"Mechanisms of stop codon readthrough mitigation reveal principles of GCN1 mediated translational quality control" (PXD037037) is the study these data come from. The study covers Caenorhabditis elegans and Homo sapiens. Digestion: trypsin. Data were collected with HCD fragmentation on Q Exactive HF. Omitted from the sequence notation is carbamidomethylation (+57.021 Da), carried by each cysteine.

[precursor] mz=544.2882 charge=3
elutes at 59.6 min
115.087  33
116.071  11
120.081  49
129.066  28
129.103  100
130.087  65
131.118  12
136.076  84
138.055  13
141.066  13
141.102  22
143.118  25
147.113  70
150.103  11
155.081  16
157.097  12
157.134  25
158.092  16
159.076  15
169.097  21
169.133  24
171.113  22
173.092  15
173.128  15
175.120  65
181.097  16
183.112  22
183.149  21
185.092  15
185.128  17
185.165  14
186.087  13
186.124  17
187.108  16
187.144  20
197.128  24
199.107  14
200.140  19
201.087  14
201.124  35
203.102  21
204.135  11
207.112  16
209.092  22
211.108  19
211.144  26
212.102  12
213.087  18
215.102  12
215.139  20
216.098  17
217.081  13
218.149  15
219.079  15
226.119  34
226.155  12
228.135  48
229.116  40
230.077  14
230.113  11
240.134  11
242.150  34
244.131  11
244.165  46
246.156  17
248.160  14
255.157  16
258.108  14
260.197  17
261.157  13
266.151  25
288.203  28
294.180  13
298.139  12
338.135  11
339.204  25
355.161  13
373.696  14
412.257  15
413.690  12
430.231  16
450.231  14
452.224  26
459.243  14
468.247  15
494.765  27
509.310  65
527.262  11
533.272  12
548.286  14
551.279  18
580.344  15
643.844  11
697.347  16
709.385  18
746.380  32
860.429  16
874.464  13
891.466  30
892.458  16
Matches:
1. EPLQTQPQEAPPAPK (confident, 98%)
Formula: C72H115N19O24 | Theoretical neutral mass: 1629.8362 Da | Intensity explained: 24% | Bonds covered: 8 of 14 | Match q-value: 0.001 | Protein match: Aminopeptidase-like protein AC3.5 (AC3.5, Q17405) | Position in protein: 43-57 | Measured neutral mass: 1629.843 Da | Order not fixed by the main ion series: E1-Q4, T5-Q6, P7-Q8, P12-A13
Labelled peaks:
* 147.113 = y_1
* 244.165 = y_2
* 412.257 = y_4
* 509.310 = y_5
* 255.157 = y_5(2+)
* 580.344 = y_6
* 709.385 = y_7
* 468.247 = b_4
* 697.347 = b_6
* 129.103 = y_1-H2O
* 130.087 = y_1-NH3
* 226.155 = y_2-H2O
* 459.243 = y_9-NH3(2+)
* 209.092 = b_2-H2O
* 450.231 = b_4-H2O
* 551.279 = b_5-H2O
* 199.107 = a_2